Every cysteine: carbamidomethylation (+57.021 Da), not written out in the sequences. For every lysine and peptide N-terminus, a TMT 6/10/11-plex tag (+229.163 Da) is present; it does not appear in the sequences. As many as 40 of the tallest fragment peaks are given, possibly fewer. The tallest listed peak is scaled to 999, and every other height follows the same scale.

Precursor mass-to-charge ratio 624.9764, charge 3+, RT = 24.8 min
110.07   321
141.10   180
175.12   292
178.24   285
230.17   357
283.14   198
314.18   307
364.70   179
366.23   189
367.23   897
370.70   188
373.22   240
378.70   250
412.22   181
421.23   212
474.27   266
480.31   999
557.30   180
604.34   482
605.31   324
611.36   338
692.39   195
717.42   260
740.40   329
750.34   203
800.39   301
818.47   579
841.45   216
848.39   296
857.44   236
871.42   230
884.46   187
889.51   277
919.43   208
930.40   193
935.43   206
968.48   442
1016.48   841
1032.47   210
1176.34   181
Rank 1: HLMETPANEM[Oxidation]TPTR
Reliability: likely, 65%
Runners-up: HLM[Oxidation]ETPANEMTPTR, unlikely, 30%
Organism: Felis catus
Precursor neutral mass: 1871.907 Da
Peak assignments (first sequence):
110.07   321 (imm H)
141.10   180 (unassigned)
175.12   292 (y1)
178.24   285 (unassigned)
230.17   357 (intact tag)
283.14   198 (internal-PAN)
314.18   307 (unassigned)
364.70   179 (unassigned)
366.23   189 (unassigned)
367.23   897 (b1)
370.70   188 (b4^2)
373.22   240 (y3)
378.70   250 (unassigned)
412.22   181 (b5-H2O^2)
421.23   212 (b5^2)
474.27   266 (y4)
480.31   999 (b2)
557.30   180 (y5-CH4SO)
604.34   482 (unassigned)
605.31   324 (unassigned)
611.36   338 (b3)
692.39   195 (unassigned)
717.42   260 (unassigned)
740.40   329 (b4)
750.34   203 (y6)
800.39   301 (y7-CH4SO)
818.47   579 (unassigned)
841.45   216 (b5)
848.39   296 (unassigned)
857.44   236 (unassigned)
871.42   230 (y8-CH4SO)
884.46   187 (unassigned)
889.51   277 (unassigned)
919.43   208 (unassigned)
930.40   193 (unassigned)
935.43   206 (y8)
968.48   442 (y9-CH4SO)
1016.48   841 (unassigned)
1032.47   210 (y9)
1176.34   181 (unassigned)

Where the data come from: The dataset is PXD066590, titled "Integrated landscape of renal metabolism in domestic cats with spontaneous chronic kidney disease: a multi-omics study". The sample material stems from Felis catus. Recorded for this sample: material: kidney medulla. Protease for the digest: trypsin. The instrument used was Orbitrap Fusion Lumos.